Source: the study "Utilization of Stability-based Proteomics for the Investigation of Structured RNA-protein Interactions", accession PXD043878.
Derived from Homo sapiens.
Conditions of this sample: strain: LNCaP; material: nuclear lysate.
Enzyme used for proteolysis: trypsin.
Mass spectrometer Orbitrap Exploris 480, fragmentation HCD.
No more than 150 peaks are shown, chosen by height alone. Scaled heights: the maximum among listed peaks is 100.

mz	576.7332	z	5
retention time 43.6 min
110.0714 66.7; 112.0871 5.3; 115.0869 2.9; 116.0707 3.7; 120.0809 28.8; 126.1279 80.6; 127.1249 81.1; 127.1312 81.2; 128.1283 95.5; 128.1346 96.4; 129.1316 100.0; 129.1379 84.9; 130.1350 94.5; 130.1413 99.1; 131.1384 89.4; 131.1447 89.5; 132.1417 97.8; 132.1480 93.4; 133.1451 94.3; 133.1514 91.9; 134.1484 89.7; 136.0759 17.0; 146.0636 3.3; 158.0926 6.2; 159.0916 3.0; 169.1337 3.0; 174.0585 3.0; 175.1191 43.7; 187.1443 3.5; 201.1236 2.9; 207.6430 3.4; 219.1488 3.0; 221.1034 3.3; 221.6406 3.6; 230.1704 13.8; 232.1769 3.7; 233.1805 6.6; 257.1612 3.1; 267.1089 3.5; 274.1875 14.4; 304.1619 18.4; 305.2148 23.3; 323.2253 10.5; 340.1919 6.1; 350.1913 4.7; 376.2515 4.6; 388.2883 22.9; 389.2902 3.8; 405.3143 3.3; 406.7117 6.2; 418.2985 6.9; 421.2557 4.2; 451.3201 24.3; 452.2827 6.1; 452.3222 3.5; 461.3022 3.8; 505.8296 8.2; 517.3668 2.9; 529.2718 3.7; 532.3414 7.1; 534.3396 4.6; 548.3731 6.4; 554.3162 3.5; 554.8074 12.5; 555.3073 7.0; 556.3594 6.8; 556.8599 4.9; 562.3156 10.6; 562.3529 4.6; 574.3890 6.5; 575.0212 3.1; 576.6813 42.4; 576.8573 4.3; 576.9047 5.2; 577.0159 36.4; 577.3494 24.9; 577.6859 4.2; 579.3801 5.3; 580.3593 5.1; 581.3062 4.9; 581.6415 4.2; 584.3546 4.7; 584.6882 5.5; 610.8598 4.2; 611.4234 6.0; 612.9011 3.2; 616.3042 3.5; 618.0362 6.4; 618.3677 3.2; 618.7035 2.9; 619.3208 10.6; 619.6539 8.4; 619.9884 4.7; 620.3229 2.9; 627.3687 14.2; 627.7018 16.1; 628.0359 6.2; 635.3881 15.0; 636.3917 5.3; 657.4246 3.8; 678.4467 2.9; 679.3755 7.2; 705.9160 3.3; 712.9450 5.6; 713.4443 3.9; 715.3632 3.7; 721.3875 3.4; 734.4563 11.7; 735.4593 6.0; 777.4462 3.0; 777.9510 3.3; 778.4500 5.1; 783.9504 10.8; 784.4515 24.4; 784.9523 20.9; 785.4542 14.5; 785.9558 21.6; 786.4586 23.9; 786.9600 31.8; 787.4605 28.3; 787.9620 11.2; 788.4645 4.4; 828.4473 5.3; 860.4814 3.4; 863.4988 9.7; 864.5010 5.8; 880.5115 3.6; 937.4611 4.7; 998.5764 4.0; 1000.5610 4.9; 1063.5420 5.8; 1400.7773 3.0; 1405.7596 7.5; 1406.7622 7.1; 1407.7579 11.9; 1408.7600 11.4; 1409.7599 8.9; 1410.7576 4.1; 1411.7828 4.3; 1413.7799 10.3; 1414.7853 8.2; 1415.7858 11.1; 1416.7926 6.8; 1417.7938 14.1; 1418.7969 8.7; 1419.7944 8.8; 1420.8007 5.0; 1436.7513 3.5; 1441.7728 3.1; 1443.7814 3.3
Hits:
#1 [TMTpro]-AIRDYQGPLK[TMTpro]EHEVTIFVR, 99%
PTMs: a TMTpro tag on the N-terminus and a TMTpro tag on K10; Chemical formula: C119[13C]14H213N31[15N]4O35; Intensity explained: 68%; Bond coverage: 12 of 18; Protein's organism: Homo sapiens; Order not shown by the fragments: I2-R3, D4-G7, P8-K10
Fragment annotation: {"110.0714": "imm(H)", "112.0871": "imm(R-NH3)", "120.0809": "imm(F)", "126.1279": "tag reporter", "127.1249": "tag reporter", "127.1312": "tag reporter", "128.1283": "tag reporter", "128.1346": "tag reporter", "129.1316": "tag reporter", "129.1379": "tag reporter", "130.1350": "tag reporter", "130.1413": "tag reporter", "131.1384": "tag reporter", "131.1447": "tag reporter", "132.1417": "tag reporter", "132.1480": "tag reporter", "133.1451": "tag reporter", "133.1514": "tag reporter", "134.1484": "tag reporter", "136.0759": "imm(Y)", "158.0926": "y_1-NH3", "175.1191": "y_1", "257.1612": "y_2-NH3", "274.1875": "y_2", "305.2148": "whole tag", "323.2253": "b_3^2+", "376.2515": "b_1", "421.2557": "y_3", "534.3396": "y_4", "554.8074": "b_7^2+", "555.3073": "b_7^2+ isotope", "584.3546": "b_10^3+", "584.6882": "b_10^3+ isotope", "627.3687": "b_11^3+", "627.7018": "b_11^3+ isotope", "628.0359": "b_11^3+ 2nd isotope", "635.3881": "y_5", "636.3917": "y_5 isotope", "734.4563": "y_6", "735.4593": "y_6 isotope", "863.4988": "y_7", "864.5010": "y_7 isotope", "1000.5610": "y_8"}